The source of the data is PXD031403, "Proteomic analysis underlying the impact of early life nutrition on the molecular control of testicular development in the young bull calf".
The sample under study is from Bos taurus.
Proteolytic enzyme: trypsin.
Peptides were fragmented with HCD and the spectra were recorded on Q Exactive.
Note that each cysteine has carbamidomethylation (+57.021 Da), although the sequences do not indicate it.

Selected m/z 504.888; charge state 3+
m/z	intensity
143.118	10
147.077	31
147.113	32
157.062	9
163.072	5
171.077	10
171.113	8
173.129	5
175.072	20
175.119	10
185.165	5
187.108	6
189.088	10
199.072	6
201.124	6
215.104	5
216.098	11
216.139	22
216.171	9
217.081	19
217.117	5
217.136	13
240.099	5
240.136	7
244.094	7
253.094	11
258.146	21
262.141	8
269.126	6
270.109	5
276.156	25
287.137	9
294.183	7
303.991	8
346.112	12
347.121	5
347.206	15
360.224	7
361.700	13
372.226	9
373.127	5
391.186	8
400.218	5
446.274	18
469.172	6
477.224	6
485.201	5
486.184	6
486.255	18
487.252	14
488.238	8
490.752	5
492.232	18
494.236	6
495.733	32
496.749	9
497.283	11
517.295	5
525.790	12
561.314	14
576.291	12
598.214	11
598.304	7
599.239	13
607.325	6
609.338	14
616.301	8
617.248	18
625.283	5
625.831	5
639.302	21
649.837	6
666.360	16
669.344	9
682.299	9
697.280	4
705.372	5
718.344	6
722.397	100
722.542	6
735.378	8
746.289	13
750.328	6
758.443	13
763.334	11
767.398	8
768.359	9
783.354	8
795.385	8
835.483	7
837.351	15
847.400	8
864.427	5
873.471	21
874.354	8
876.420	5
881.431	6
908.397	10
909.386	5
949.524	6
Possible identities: {"ERTDDEQFTDEK": "99%"}
Modified residues: none
Formula: C61H93N17O28
Monoisotopic mass: 1511.6376 Da
Explained intensity: 17%
Backbone bonds with an ion: 7 of 11
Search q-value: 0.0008
From protein: Calcium binding protein 39 like (CAB39L, F1MMV6)
Species: Bos taurus
Precursor neutral mass: 1511.642 Da
Stretches of unproven order: E1-D5
Fragment ions:
m/z 147.113: y1
m/z 276.156: y2
m/z 391.186: y3
m/z 492.232: y4
m/z 639.302: y5
m/z 617.248: b5
m/z 746.289: b6
m/z 874.354: b7
m/z 258.146: y2-H2O
m/z 750.328: y6-NH3
m/z 269.126: b2-NH3
m/z 485.201: b4-NH3
m/z 599.239: b5-H2O